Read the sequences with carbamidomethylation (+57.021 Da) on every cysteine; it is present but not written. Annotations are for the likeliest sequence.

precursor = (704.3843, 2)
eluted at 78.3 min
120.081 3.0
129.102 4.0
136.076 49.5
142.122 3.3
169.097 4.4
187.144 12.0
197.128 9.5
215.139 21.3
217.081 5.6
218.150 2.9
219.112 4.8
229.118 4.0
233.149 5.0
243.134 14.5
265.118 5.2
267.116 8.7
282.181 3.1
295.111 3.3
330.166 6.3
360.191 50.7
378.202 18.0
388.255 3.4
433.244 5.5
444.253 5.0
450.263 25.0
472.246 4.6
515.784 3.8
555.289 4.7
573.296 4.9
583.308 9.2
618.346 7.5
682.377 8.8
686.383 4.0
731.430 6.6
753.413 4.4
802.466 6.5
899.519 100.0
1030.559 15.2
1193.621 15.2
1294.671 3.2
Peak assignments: 218.150 = y(2), 388.255 = y(4), 618.346 = y(6), 731.430 = y(7), 802.466 = y(8), 899.519 = y(9), 450.263 = y(9)(2+), 1030.559 = y(10), 515.784 = y(10)(2+), 1193.621 = y(11), 1294.671 = y(12), 215.139 = b(2), 378.202 = b(3), 129.102 = y(1)-18, 197.128 = b(2)-18, 360.191 = b(3)-18, 187.144 = a(2), 169.097 = internal PA, 265.118 = internal TY, 267.116 = internal YM-28, 282.181 = internal PAI, 295.111 = internal YM, 583.308 = internal PAITEA, 136.076 = immonium Y
Peptide candidates:
  LTYMPAITEAVAK	0.99
Modified residues: none; Molecular formula: C64H106N14O19S; Calculated monoisotopic mass: 1406.7479 Da; Error: +4.3 ppm; Intensity explained: 81%; Residues whose order the peaks leave open: T8-E9, A10-V11, A12-K13

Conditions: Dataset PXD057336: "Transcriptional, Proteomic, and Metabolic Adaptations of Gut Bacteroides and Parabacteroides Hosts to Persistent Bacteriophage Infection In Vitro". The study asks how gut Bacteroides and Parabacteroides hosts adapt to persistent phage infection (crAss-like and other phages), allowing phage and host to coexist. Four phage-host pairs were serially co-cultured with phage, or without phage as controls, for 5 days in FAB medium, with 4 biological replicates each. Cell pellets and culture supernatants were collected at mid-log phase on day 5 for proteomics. The peptides come from proteins digested with trypsin. Instrument: Orbitrap Exploris 480 (fragmentation by HCD).